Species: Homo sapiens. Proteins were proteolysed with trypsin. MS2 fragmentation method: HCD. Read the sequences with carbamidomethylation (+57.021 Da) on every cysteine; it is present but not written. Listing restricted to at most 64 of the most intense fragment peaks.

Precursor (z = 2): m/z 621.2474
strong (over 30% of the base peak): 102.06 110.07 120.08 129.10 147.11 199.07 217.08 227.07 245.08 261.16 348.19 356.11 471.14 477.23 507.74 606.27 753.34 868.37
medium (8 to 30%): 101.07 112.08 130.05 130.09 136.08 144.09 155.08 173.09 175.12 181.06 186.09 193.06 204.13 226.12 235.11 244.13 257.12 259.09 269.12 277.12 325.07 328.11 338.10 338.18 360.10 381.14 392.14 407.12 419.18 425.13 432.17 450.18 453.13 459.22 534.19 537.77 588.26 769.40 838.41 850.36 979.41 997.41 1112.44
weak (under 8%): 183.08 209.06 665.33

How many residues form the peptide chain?
Its length is 10 residues.

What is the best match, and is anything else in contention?
1. EDEDFQ[Deamidated]ESNK: 99%

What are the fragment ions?
147.11 is y1 | 261.16 is y2 | 348.19 is y3 | 477.23 is y4 | 606.27 is y5 | 753.34 is y6 | 868.37 is y7 | 997.41 is y8 | 1112.44 is y9 | 245.08 is b2 | 129.10 is y1-18 | 130.09 is y1-17 | 244.13 is y2-17 | 459.22 is y4-18 | 588.26 is y5-18 | 850.36 is y7-18 | 979.41 is y8-18 | 227.07 is b2-18 | 356.11 is b3-18 | 471.14 is b4-18 | 102.06 is a1 | 217.08 is a2 | 259.09 is internal Q[Deamidated]E | 277.12 is internal FQ[Deamidated] | 360.10 is internal DED | 392.14 is internal EDF | 120.08 is imm F

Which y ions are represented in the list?
y1, y2, y3, y4, y5, y6, y7, y8 and y9.

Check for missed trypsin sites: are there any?
No, none.